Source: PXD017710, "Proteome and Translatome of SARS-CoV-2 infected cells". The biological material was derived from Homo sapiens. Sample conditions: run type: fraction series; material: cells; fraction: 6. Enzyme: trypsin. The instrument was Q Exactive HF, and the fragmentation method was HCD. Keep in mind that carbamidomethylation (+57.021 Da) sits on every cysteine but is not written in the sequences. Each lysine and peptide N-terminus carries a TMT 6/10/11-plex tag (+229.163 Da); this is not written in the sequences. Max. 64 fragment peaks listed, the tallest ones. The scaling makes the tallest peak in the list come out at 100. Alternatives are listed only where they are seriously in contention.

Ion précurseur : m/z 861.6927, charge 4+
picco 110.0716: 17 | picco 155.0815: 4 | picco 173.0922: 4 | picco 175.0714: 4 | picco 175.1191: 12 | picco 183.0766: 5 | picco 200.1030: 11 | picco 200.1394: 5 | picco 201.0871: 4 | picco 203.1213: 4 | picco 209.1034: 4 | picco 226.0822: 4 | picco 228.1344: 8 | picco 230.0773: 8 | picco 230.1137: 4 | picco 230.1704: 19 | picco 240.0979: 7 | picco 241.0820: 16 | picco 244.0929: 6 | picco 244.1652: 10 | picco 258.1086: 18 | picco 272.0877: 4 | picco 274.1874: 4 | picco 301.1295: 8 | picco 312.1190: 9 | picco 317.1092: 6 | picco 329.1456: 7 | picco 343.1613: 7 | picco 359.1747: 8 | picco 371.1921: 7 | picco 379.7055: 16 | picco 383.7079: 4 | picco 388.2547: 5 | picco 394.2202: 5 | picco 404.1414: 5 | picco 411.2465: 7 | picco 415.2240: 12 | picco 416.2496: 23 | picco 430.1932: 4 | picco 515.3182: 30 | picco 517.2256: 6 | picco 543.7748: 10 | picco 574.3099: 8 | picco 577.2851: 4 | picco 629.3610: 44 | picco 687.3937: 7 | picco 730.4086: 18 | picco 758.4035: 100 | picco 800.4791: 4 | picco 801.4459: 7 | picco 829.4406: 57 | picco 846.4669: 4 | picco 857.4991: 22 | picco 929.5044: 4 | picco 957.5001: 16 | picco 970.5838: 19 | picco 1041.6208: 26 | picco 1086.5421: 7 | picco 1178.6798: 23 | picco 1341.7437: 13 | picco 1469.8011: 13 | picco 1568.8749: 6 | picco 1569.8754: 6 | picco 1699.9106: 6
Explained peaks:
b4: 758.4035
b5: 829.4406
b3: 629.3610
b2: 515.3182
y9: 1041.6208
y10: 1178.6798
b1: 416.2496
y7: 857.4991
cleaved tag: 230.1704
y8: 970.5838
int. QE: 258.1086
a4: 730.4086
imm. H: 110.0716
b6: 957.5001
y11: 1341.7437
y12: 1469.8011
y1: 175.1191
int. AQ: 200.1030
int. DN: 230.0773
y4: 574.3099
int. YH: 301.1295
int. NIM: 359.1747
int. NI: 228.1344
y3: 411.2465
a5: 801.4459
b7: 1086.5421
int. EAQ: 329.1456
int. QE-H2O: 240.0979
y5: 687.3937
int. VNE: 343.1613
y13 isotope: 1569.8754
int. SDN: 317.1092
y13: 1568.8749
int. NE: 244.0929
y14: 1699.9106
int. SSDN: 404.1414
a1: 388.2547
int. EA-H2O: 183.0766
y3-NH3: 394.2202
int. NI-CO: 200.1394
int. NE-H2O: 226.0822
int. HA: 209.1034
int. AAS: 230.1137
int. SDNI: 430.1932
y2: 274.1874
int. SS: 175.0714
int. EA: 201.0871
y6: 800.4791
a6: 929.5044
int. EA-CO: 173.0922
Interpretation: WVNEAQEAASSDNIMVQYHALGLLYHVR
Confidence: almost certain
Runners-up: none in contention
PTMs: only the fixed ones | Formula: C151[13C]4H236N41[15N]O45S | Monoisotopic mass: 3442.7295 Da | Precursor mass error: +3.5 ppm | Explained intensity: 86% | Bond coverage: 21 of 27 | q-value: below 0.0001 | Protein match: Coatomer subunit gamma-1 (COPG1, Q9Y678) | Organism: Homo sapiens | Measured neutral mass: 3442.742 Da | Stretches of unproven order: A8-I14